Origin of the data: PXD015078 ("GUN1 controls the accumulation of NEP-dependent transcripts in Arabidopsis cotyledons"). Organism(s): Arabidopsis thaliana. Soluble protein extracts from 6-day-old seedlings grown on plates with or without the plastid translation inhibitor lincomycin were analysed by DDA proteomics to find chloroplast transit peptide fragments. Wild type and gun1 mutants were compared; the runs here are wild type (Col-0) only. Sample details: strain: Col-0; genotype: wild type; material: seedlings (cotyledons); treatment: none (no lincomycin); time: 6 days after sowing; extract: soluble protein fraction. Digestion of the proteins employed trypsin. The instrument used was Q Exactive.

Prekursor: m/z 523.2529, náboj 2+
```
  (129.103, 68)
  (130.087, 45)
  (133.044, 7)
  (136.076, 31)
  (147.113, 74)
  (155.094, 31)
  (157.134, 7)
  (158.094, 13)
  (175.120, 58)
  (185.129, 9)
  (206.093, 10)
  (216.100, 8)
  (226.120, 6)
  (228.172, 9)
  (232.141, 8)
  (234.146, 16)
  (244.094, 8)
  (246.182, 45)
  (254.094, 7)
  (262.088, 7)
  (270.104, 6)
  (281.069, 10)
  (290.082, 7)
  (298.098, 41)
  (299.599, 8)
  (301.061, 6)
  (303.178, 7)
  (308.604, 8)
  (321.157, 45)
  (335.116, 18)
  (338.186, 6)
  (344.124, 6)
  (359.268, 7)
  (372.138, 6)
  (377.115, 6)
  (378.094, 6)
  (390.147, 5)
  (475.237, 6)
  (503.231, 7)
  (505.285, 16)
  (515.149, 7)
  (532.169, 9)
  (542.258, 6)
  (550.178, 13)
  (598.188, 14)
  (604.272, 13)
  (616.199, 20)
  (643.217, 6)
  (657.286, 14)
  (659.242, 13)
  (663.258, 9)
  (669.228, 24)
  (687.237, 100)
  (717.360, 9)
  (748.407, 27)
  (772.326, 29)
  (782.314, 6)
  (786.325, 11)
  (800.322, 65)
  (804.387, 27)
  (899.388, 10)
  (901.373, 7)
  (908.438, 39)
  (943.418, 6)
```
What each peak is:
- y(1)+ +K, 147.113
- y(2)+ +V, 246.182
- y(3)+ +I, 359.268
- y(7)+, 748.407
- y(8)+ +C(cam), 908.438
- b(2)+ +HC(cam), 298.098
- b(4)+ +GC(cam), 515.149
- b(5)+ +T, 616.199
- b(5)++, 308.604
- b(6)+ +A, 687.237
- b(6)++, 344.124
- b(7)+ +I, 800.322
- b(8)+ +V, 899.388
- y(1)-H2O+, 129.103
- y(1)-NH3+, 130.087
- y(2)-H2O+, 228.172
- b(5)-H2O+, 598.188
- b(5)-H2O++, 299.599
- b(6)-H2O+, 669.228
- b(6)-H2O++, 335.116
- b(7)-H2O+, 782.314
- a(2)+, 270.104
- a(6)+, 659.242
- a(7)+, 772.326
- int(AI-CO), 157.134
- int(AI), 185.129
- int(C(cam)T), 262.088
- int(C(cam)GC(cam)), 378.094
- int(GC(cam)TA), 390.147
- C(cam) immonium, 133.044
Top hit: HC(cam)GC(cam)TAIVK [secure]
PTMs: carbamidomethylation on C2 and carbamidomethylation on C4 | Chemical formula: C42H72N14O13S2 | Theoretical neutral mass: 1044.4845 Da | Share of listed intensity explained: 62% | Bond coverage: 7 of 8 | Order not shown by the fragments: G3-C4